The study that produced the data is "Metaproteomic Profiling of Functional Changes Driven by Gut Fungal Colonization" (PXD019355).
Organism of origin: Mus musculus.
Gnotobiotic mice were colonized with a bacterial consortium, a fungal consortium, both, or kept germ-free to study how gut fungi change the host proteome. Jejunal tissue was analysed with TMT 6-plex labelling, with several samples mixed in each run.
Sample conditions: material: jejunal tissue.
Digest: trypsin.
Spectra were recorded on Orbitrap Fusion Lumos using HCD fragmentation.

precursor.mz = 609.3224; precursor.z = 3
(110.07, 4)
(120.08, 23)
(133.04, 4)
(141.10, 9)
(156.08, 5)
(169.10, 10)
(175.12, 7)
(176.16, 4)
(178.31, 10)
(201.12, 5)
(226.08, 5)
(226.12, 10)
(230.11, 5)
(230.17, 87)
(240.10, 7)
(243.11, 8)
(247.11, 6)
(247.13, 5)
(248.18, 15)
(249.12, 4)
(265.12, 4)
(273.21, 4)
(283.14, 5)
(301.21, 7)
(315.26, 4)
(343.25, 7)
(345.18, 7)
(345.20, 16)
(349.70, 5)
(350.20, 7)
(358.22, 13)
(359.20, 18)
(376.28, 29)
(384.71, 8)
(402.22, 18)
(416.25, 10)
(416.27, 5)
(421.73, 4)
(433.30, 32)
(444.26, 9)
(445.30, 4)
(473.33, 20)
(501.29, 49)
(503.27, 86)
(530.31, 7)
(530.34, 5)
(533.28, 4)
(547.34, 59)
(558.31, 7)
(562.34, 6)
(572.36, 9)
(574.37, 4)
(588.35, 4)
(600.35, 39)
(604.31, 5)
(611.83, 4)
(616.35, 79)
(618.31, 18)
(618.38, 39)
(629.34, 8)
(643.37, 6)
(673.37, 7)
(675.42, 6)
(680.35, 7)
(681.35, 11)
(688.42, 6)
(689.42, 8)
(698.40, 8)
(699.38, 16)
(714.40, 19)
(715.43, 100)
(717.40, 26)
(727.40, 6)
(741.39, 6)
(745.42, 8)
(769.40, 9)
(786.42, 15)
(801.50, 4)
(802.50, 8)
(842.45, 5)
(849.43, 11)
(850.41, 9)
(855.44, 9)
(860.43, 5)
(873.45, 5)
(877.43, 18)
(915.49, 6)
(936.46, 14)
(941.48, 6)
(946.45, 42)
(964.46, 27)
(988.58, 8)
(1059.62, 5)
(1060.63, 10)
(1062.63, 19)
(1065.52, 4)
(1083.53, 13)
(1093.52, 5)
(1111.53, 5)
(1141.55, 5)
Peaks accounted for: 376.28: y1 +K[TMT6plex]; 433.30: y2 +G; 547.34: y3 +N; 618.38: y4 +A; 715.43: y5 +P; 358.22: y5++; 301.21: b1 +[TMT6plex]-A; 503.27: b3 +SD; 616.35: b4 +I; 717.40: b5 +T; 877.43: b6 +C[Carbamidomethyl]; 964.46: b7 +S; 1111.53: b8 +F; 416.27: y2-NH3; 530.31: y3-NH3; 698.40: y5-NH3; 349.70: y5-NH3++; 699.38: b5-H2O; 946.45: b7-H2O; 1093.52: b8-H2O; 273.21: a1; 588.35: a4; 849.43: a6; 936.46: a7; 1083.53: a8; 141.10: int. PA-CO; 169.10: int. PA; 243.11: int. ANG; 283.14: int. PAN; 120.08: imm F; 133.04: imm C(cam); 230.17: whole tag
Interpretation: [TMT6plex]-ASDITC[Carbamidomethyl]SFPANGK[TMT6plex], almost certain, 99%
Molecular formula: C73[13C]8H130N18[15N]2O25S
Backbone bonds with an ion: 11 of 12
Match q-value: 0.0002
Termini: one end was not made by the enzyme
Order not fixed by the main ion series: S2-D3